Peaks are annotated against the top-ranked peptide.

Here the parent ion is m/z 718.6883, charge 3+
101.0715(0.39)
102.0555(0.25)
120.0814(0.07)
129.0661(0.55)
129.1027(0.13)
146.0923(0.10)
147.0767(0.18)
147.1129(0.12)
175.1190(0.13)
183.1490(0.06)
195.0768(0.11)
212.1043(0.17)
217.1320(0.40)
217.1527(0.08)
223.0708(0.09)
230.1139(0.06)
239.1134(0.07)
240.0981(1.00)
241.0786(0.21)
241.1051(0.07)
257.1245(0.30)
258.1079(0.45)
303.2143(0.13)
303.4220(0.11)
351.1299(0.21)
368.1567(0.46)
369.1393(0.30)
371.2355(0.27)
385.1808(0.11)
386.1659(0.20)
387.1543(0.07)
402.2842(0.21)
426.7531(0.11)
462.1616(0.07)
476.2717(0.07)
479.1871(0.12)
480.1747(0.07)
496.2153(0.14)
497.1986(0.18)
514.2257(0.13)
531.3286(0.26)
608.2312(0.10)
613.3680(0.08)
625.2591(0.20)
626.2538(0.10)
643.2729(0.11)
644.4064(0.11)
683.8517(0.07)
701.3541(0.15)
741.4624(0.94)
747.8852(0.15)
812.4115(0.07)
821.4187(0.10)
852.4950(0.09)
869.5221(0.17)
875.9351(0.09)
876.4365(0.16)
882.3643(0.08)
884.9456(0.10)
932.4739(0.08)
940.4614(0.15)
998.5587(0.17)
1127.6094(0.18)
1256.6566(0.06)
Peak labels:
m/z 147.1129: y(1)
m/z 303.2143: y(2)
m/z 402.2842: y(3)
m/z 531.3286: y(4)
m/z 644.4064: y(5)
m/z 741.4624: y(6)
m/z 371.2355: y(6) 2+
m/z 869.5221: y(7)
m/z 998.5587: y(8)
m/z 1127.6094: y(9)
m/z 884.9456: y(14) 2+
m/z 258.1079: b(2)
m/z 386.1659: b(3)
m/z 514.2257: b(4)
m/z 643.2729: b(5)
m/z 129.1027: y(1)-H2O
m/z 852.4950: y(7)-NH3
m/z 426.7531: y(7)-NH3 2+
m/z 683.8517: y(11)-NH3 2+
m/z 747.8852: y(12)-NH3 2+
m/z 812.4115: y(13)-NH3 2+
m/z 875.9351: y(14)-H2O 2+
m/z 876.4365: y(14)-NH3 2+
m/z 940.4614: y(15)-NH3 2+
m/z 240.0981: b(2)-H2O
m/z 241.0786: b(2)-NH3
m/z 368.1567: b(3)-H2O
m/z 369.1393: b(3)-NH3
m/z 496.2153: b(4)-H2O
m/z 497.1986: b(4)-NH3
m/z 625.2591: b(5)-H2O
m/z 882.3643: b(7)-NH3
m/z 102.0555: a(1)
m/z 230.1139: a(2)
m/z 257.1245: int. QQ
m/z 385.1808: int. QQQ
m/z 387.1543: int. QEE
m/z 101.0715: immonium Q
Suggested sequence: EQQQEQQQEEQPLEVRK (99%)
PTMs: none; Share of listed intensity explained: 71%; Measured neutral mass: 2153.043 Da; Order not fixed by the main ion series: E1-Q2

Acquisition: Cleavage enzyme: trypsin. Fragmentation | HCD.